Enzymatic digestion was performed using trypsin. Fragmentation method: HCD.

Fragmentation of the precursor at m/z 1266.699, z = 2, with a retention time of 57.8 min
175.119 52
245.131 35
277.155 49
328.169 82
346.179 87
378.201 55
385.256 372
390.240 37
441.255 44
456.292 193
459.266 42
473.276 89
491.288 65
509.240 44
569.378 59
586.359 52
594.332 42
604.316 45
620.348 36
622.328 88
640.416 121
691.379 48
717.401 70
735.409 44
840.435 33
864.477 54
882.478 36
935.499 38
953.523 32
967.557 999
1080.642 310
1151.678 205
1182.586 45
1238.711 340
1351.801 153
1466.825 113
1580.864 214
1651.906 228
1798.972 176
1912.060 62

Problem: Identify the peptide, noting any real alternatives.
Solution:
1) LMTLYLFANNLSALPTEALAPLR | 0.99

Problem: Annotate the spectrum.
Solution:
175.119 → y1
385.256 → y3
456.292 → y4
569.378 → y5
640.416 → y6
967.557 → y9
1080.642 → y10
1151.678 → y11
1238.711 → y12
1351.801 → y13
245.131 → b2
346.179 → b3
459.266 → b4
622.328 → b5
735.409 → b6
882.478 → b7
953.523 → b8
328.169 → b3-H2O
441.255 → b4-H2O
604.316 → b5-H2O
717.401 → b6-H2O
864.477 → b7-H2O
935.499 → b8-H2O
594.332 → a5
277.155 → internal LY
378.201 → internal TLY
390.240 → internal LYL
491.288 → internal TLYL
509.240 → internal MTLY